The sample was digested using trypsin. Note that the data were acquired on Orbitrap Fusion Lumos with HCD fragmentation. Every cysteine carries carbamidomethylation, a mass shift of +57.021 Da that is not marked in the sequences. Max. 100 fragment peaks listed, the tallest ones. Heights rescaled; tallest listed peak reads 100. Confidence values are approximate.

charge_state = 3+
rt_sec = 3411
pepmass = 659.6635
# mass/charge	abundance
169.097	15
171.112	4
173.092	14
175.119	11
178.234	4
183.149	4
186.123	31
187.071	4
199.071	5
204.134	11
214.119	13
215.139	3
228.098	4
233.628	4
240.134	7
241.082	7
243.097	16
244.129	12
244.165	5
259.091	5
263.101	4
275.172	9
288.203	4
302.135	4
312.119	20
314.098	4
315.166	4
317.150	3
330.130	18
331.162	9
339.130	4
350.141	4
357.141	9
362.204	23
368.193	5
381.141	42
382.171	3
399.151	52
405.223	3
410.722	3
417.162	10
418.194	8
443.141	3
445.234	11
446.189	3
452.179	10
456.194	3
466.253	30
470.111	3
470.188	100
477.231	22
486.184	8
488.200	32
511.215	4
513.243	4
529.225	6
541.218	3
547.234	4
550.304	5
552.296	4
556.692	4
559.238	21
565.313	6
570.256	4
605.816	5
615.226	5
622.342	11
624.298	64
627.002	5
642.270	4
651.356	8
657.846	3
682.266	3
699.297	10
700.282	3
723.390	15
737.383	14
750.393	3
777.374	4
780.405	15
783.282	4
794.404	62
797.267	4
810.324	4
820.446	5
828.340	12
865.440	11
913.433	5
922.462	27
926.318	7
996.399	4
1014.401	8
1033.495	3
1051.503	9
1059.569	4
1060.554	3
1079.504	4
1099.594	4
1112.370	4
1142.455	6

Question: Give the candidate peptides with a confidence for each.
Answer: APVHFVEPLS(ph)PTGVPGHR [very strong, 99%]

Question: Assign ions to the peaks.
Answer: 169.097 [b2] | 175.119 [y1] | 233.628 [y4++] | 362.204 [y7++] | 405.223 [b4] | 410.722 [y8++] | 445.234 [y9-H3PO4++] | 466.253 [y4] | 550.304 [y11-H3PO4++] | 552.296 [b5] | 565.313 [y5] | 622.342 [y6] | 627.002 [parent-H3PO4+++] | 651.356 [b6] | 657.846 [b13-H3PO4++] | 723.390 [y7] | 780.405 [b7] | 820.446 [y8] | 1059.569 [b10-H3PO4] | 1099.594 [y11-H3PO4]